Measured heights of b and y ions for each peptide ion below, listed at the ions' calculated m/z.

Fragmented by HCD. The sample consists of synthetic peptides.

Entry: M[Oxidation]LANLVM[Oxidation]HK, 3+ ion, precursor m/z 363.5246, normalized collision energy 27
147.1128	130	y1
216.1072	159	y3(2+)
261.1267	126	b2
265.6414	128	y4(2+)
284.1717	285	y2
322.1834	102	y5(2+)
332.1638	113	b3
379.2049	150	y6(2+)
414.7234	286	y7(2+)
431.2071	999	y3
446.2068	153	b4
471.2655	65	y8(2+)
530.2755	475	y4
559.2908	145	b5
643.3596	140	y5
757.4025	81	y6
828.4396	25	y7

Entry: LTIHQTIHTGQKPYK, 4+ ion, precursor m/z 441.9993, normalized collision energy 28
147.1128	354	y1
204.1181	38	y3(2+)
215.1390	172	b2
310.1761	58	y2
320.1750	44	y8(3+)
404.2398	42	b7(2+)
407.2289	272	y3
411.2294	100	y7(2+)
479.7589	115	y8(2+)
479.9247	589	y12(3+)
517.6194	497	y13(3+)
540.2949	63	b14(3+)
551.3020	999	y14(3+)
650.8541	168	y11(2+)
719.3835	261	y12(2+)
720.4039	148	y6
821.4516	113	y7

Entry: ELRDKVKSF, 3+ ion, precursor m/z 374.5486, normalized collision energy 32
166.0863	999	y1
240.6445	54	y4(2+)
253.1183	349	y2
304.6920	36	y5(2+)
362.2054	300	y6(2+)
381.2133	800	y3
399.2350	177	b3
435.2638	400	b7(2+)
440.2560	243	y7(2+)
478.7798	694	b8(2+)
480.2816	271	y4
496.7980	255	y8(2+)
514.2620	254	b4
642.3569	378	b5
723.4036	674	y6
741.4254	296	b6

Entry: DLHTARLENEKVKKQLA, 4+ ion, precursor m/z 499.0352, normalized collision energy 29
203.1390	78	y2
229.1183	84	b2
294.1974	21	y5(2+)
331.1976	19	y3
343.7316	78	y6(2+)
347.6852	16	b6(2+)
366.1772	147	b3
407.7791	64	y7(2+)
459.2926	24	y4
467.2249	20	b4
468.7485	24	b8(2+)
469.5844	58	b12(3+)
509.6386	96	y13(3+)
512.2827	34	b13(3+)
525.7700	54	b9(2+)
529.3218	17	y9(2+)
543.3212	522	y14(3+)
554.9810	29	b14(3+)
587.3875	96	y5
589.0075	999	y15(3+)
590.2913	109	b10(2+)
597.6672	123	b15(3+)
626.7021	19	y16(3+)
635.3619	52	b16(3+)
654.3387	100	b11(2+)
686.4559	77	y6
703.8730	23	b12(2+)

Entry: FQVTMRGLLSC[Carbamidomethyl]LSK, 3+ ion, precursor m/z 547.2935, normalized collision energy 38
147.1128	445	y1
234.1448	999	y2
276.1343	812	b2
347.2289	231	y3
375.2027	34	b3
467.2524	7	b8(2+)
507.2596	147	y4
517.2948	46	y9(2+)
582.8150	92	y10(2+)
594.2916	269	y5
633.3389	495	y11(2+)
682.8730	976	y12(2+)
707.3756	130	y6
746.9023	222	y13(2+)
877.4811	83	y8
933.4975	18	b8
1133.6135	23	b10
1164.6228	18	y10
1265.6704	41	y11
1364.7389	12	y12

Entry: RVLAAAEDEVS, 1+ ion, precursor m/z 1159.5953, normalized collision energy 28
256.1768	19	b2
369.2609	35	b3
440.2980	29	b4
511.3351	36	b5
582.3722	26	b6
711.4148	178	b7
826.4418	999	b8
955.4843	291	b9
1054.5527	242	b10